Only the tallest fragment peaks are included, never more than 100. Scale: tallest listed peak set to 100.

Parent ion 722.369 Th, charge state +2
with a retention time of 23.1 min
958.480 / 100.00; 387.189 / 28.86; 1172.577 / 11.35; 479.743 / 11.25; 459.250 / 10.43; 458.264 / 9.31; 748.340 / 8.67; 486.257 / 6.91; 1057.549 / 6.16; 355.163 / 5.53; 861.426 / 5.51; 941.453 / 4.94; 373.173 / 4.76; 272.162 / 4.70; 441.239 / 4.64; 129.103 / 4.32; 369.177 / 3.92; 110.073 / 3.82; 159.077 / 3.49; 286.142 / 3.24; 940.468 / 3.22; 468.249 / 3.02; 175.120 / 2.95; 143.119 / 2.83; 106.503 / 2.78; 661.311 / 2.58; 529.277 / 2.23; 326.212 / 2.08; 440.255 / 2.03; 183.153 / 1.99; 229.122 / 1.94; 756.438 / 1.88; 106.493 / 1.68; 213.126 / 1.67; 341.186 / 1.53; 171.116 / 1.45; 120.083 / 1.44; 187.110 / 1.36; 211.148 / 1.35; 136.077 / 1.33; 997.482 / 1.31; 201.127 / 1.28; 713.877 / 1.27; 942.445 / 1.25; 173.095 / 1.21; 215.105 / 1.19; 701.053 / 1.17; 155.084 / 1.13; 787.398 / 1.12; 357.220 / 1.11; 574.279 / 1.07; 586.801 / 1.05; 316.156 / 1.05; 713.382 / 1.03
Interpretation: TGIDVPLSSDHFR, probability 99%
Modified residues: none; Molecular formula: C63H98N18O21; Calculated monoisotopic mass: 1442.7154 Da; Backbone bonds with an ion: 10 of 12; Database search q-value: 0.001; Species: Acididesulfobacillus acetoxydans; Peptide ends: one end was not made by the enzyme
Marked peaks: 958.480 is y8, 387.189 is b4, 1172.577 is y10, 479.743 is y8++, 459.250 is y3, 458.264 is a5, 748.340 is y6, 486.257 is b5, 1057.549 is y9, 861.426 is y7, 941.453 is y8-NH3, 272.162 is b3, 441.239 is y3-H2O, 369.177 is b4-H2O, 110.073 is imm. H, 159.077 is b2, 286.142 is internal-GID, 940.468 is y8-H2O, 468.249 is b5-H2O, 175.120 is y1, 143.119 is internal-GI-CO, 661.311 is y5, 529.277 is y9++, 171.116 is internal-GI, 120.083 is imm. F, 187.110 is internal-DV-CO, 215.105 is internal-DV, 574.279 is y4

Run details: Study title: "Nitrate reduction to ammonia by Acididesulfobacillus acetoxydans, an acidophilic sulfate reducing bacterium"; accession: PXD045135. The sample material stems from Acididesulfobacillus acetoxydans. Recorded for this sample: strain: DSM 29876; material: cells; medium: anoxic basal medium with glycerol and yeast extract; time: mid-exponential phase; treatment: nitrate as electron acceptor (20 mM nitrate). Enzymatic digestion was performed using trypsin. Acquisition: HCD on Orbitrap Exploris 480.